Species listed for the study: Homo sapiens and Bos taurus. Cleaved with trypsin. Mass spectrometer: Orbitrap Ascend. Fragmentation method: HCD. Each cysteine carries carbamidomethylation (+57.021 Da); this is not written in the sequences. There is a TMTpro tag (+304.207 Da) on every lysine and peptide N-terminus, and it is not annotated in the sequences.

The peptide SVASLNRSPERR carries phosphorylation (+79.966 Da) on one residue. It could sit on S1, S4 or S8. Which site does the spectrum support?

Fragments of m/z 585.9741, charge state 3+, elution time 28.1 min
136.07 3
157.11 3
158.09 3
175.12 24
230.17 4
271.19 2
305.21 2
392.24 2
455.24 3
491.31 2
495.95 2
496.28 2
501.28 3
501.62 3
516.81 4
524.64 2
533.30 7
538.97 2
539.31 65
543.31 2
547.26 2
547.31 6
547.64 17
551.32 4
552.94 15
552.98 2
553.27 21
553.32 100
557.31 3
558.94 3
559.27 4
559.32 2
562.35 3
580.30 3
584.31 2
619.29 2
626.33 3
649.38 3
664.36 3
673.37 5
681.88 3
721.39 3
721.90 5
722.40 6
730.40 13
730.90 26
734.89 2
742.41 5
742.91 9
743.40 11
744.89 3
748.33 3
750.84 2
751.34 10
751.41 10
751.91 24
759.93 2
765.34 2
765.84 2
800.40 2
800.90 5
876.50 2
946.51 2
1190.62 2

The modification is located at S8, i.e. SVASLNRS[Phospho]PERR. Modification at S8 explains b_7^2 at 516.81, b_4 at 649.38 and b_6 at 876.50; modification at S4 does not. S8, not S1, is consistent with b_7^2 at 516.81, b_3 at 562.35 and b_4 at 649.38.

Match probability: 99%
Peak labels: 157.11 (y_1-H2O), 158.09 (y_1-NH3), 175.12 (y_1), 305.21 (intact tag), 392.24 (b_1), 491.31 (b_2), 516.81 (b_7^2), 551.32 (b_8-H3PO4^2), 553.32 (p-H3PO4^3), 557.31 (y_4), 562.35 (b_3), 580.30 (p-NH3^3), 584.31 (y_10-H3PO4^2), 626.33 (y_5-H3PO4), 649.38 (b_4), 664.36 (b_10-H3PO4^2), 742.41 (b_11-H3PO4^2), 876.50 (b_6)